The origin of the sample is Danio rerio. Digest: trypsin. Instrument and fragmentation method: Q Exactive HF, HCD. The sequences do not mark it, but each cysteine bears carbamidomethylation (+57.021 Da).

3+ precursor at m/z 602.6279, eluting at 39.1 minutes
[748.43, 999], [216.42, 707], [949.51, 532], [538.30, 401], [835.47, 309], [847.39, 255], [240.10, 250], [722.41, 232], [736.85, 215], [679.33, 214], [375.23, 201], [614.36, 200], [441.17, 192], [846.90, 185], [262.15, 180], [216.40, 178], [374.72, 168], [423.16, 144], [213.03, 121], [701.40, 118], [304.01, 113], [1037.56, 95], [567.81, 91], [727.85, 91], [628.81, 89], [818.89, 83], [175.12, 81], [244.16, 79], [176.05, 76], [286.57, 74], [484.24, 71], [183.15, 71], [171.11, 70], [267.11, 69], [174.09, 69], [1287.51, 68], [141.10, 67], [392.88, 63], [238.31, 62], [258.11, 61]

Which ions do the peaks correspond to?
y1 +R 175.12, y6 614.36, y7 +S 701.40, y12++ 628.81, y13++ +T 679.33, y14++ +D 736.85, y16++ +GY 846.90, b2 +LG 171.11, y14-H2O++ 727.85, y16++ isotope 847.39

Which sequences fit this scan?
LGYDTTSTEHSPAGLTR - confident, 99%

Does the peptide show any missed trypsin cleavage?
Missed sites: 0.

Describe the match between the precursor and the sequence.
The computed m/z is 602.6270; the error is therefore +1.5 ppm.

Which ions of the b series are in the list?
b2.